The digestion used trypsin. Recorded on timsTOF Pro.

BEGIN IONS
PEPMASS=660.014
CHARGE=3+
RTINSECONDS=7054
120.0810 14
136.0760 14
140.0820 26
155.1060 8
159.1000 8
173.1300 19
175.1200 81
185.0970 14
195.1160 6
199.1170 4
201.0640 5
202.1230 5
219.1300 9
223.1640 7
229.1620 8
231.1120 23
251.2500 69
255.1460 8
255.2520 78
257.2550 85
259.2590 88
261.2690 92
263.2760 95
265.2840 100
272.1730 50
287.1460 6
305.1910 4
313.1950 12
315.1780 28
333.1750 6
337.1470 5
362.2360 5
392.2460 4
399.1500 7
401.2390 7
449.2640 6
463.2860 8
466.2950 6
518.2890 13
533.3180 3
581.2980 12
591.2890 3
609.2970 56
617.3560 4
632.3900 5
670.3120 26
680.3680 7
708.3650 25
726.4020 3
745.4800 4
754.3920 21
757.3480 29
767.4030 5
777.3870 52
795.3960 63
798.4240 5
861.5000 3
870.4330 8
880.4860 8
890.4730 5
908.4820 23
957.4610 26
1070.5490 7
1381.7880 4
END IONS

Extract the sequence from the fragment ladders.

With a charge of 3+, the precursor at m/z 660.014 amounts to 1977.020 Da as a neutral molecule.

Beginning at water plus a proton (19.018), read the y ions from the C-terminus:
y1 175.1200: +156.1022 = R
y2 272.1730: +97.0530 = P
y 670.3120: +398.1390 = unidentified residues
y 757.3480: +87.0360 = S
y 870.4330: +113.0850 = L/I
y 957.4610: +87.0280 = S
y 1070.5490: +113.0880 = L/I
Last y -> MH+ (whole peptide): 907.48 = unidentified residues

b series read N-terminus first; origin at a proton (1.007):
b1 362.2360: +361.2287 = G with the terminal +304.21
b2 449.2640: +87.0280 = S
b3 609.2970: +160.0330 = C(+57.02)
b4 708.3650: +99.0680 = V
b5 795.3960: +87.0310 = S
b6 908.4820: +113.0860 = L/I

Putting the steps together: [TMTpro]-GSC[Carbamidomethyl]VSLLSLS[398.1390]PR. This is not a full sequence. Each L may be isoleucine.

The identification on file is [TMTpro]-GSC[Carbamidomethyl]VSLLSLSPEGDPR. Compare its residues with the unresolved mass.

- PEGD: calculated 398.144, observed 398.1390
Calculated mass 1977.016 Da; observed 1977.020 Da.

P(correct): 99%
Peak assignments: 175.12 -> y1, 272.17 -> y2, 670.31 -> y6, 757.35 -> y7, 870.43 -> y8, 957.46 -> y9, 1070.55 -> y10, 362.24 -> b1, 449.26 -> b2, 609.30 -> b3, 708.37 -> b4, 795.40 -> b5, 908.48 -> b6, 255.15 -> y2-NH3, 185.10 -> y3-H2O(2+), 591.29 -> b3-H2O, 777.39 -> b5-H2O, 890.47 -> b6-H2O, 581.30 -> a3, 680.37 -> a4, 767.40 -> a5, 880.49 -> a6, 399.15 -> int(PEGD), 401.24 -> int(SLLS)